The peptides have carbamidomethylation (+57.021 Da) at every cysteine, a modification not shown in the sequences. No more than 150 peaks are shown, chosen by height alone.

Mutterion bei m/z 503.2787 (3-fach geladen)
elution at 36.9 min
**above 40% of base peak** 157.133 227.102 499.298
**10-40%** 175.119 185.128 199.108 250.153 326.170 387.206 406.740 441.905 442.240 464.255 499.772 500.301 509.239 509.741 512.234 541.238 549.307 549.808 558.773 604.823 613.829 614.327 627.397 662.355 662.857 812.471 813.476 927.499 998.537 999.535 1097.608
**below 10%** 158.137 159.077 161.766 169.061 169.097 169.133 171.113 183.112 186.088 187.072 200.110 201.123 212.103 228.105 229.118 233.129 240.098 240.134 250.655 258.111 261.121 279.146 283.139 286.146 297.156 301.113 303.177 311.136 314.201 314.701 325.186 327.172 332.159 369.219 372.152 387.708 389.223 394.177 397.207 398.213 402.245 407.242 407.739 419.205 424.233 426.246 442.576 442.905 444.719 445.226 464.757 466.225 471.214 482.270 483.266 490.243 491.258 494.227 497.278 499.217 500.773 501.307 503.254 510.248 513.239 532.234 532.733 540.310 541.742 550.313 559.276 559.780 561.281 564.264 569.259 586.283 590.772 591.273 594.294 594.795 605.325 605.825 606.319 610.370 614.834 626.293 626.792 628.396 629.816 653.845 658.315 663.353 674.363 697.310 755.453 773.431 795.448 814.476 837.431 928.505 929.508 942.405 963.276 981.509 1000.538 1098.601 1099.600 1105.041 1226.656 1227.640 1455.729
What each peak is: 175.12 = y1+ +R | 303.18 = y2+ +Q | 402.25 = y3+ +V | 499.30 = y4+ +P | 250.15 = y4++ | 627.40 = y5+ +K | 314.20 = y5++ | 755.45 = y6+ +Q | 812.47 = y7+ +G | 406.74 = y7++ | 927.50 = y8+ +D | 464.26 = y8++ | 998.54 = y9+ +A | 499.77 = y9++ | 1097.61 = y10+ +V | 549.31 = y10++ | 1226.66 = y11+ +E | 613.83 = y11++ | 662.36 = y12++ +P | 441.91 = y12+++ | 185.13 = b2+ +AL | 482.27 = y4-NH3+ | 610.37 = y5-NH3+ | 795.45 = y7-NH3+ | 981.51 = y9-NH3+ | 491.26 = y9-NH3++ | 604.82 = y11-H2O++ | 653.85 = y12-NH3++ | 157.13 = a2+ | 497.28 = precursor-H2O+++ | 159.08 = internal AD-CO | 171.11 = internal VA | 186.09 = internal GQ | 187.07 = internal AD | 199.11 = internal PE-CO | 201.12 = internal EV-CO | 227.10 = internal PE | 229.12 = internal EV | 301.11 = internal DGQ | 325.19 = internal PVQ | 326.17 = internal PEV | 372.15 = internal ADGQ | 397.21 = internal PEVA | 512.23 = internal PEVAD | 569.26 = internal PEVADG | 158.14 = a2+ isotope | 200.11 = internal PE-CO isotope | 228.11 = internal PE isotope | 250.66 = y4++ isotope | 314.70 = y5++ isotope | 327.17 = internal PEV isotope | 398.21 = internal PEVA isotope | 407.24 = y7++ isotope | 407.74 = y7++ 2nd isotope | 442.24 = y12+++ isotope | 442.58 = y12+++ 2nd isotope | 464.76 = y8++ isotope | 500.30 = y4+ isotope | 501.31 = y4+ 2nd isotope | 513.24 = internal PEVAD isotope | 549.81 = y10++ isotope | 550.31 = y10++ 2nd isotope | 605.33 = y11-H2O++ isotope | 605.83 = y11-H2O++ 2nd isotope | 614.33 = y11++ isotope | 614.83 = y11++ 2nd isotope | 628.40 = y5+ isotope | 662.86 = y12++ isotope | 663.35 = y12++ 2nd isotope | 813.48 = y7+ isotope | 814.48 = y7+ 2nd isotope | 928.51 = y8+ isotope | 929.51 = y8+ 2nd isotope | 999.54 = y9+ isotope | 1000.54 = y9+ 2nd isotope
ID: ALPEVADGQKPVQR, secure, 99%
Mods: none
Share of listed intensity explained: 75%
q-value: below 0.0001
Protein match: DNA topoisomerase 4 subunit A (parC, Q1LKD0)
Position in protein: 39-52
Organism: Cupriavidus metallidurans
Measured neutral mass: 1506.814 Da
Residues the ladder does not order: A1-L2
Probably mixed in: APYLAPM[+15.9949]AR, 2+, precursor 503.26. Ions: 169.10 = b2+ | 332.16 = b3+ | 490.24 = y4+ | 561.28 = y5+ | 674.36 = y6+ | 837.43 = y7+

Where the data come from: Sample species: Cupriavidus metallidurans CH34. Conditions of this sample: medium: Tris-buffered mineral salt medium with sodium gluconate. The proteins underwent trypsin digestion. Instrument: Orbitrap Exploris 480 (fragmentation by HCD).